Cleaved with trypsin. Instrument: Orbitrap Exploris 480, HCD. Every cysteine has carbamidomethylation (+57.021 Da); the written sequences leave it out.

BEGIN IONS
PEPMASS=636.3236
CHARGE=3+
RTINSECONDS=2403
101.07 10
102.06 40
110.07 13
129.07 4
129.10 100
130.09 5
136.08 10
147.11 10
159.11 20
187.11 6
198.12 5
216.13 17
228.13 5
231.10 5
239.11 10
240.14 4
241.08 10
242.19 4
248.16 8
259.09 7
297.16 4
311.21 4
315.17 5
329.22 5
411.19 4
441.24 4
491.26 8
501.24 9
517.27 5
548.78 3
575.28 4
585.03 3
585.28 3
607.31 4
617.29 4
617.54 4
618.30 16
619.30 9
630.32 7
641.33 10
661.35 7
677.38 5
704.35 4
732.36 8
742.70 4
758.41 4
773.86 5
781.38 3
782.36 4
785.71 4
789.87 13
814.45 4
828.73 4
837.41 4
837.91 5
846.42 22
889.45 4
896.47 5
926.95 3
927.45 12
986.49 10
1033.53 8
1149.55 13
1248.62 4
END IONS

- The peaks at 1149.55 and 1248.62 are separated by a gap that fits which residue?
  A difference of 99.07 is observed; it matches valine (V), residue mass 99.07.

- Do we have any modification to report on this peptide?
  Nope.

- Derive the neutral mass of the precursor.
  1905.949 Da, where the mass equals 3 times (m/z − 1.00728).

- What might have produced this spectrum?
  {"SKLDSQVYGDHTSQITK": 0.99}

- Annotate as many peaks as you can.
  y1-H2O = 129.10 | y15 2+ = 846.42 | b2 = 216.13 | imm(H) = 110.07 | y10 = 1149.55 | y14 2+ = 789.87 | imm(Q) = 101.07 | y1 = 147.11 | imm(Y) = 136.08 | y9 = 986.49 | y2 = 248.16 | y13 2+ = 732.36 | precursor-H2O 3+ = 630.32 | b14 2+ = 773.86 | SQV internal = 315.17 | y15-NH3 2+ = 837.91 | b3 = 329.22 | y6 = 677.38 | y1-NH3 = 130.09 | b2-H2O = 198.12 | y10 2+ = 575.28 | y16 3+ = 607.31 | y11 = 1248.62 | y15-H2O 2+ = 837.41 | b7 = 758.41 | b3-H2O = 311.21 | SQV-H2O internal = 297.16 | y7 = 814.45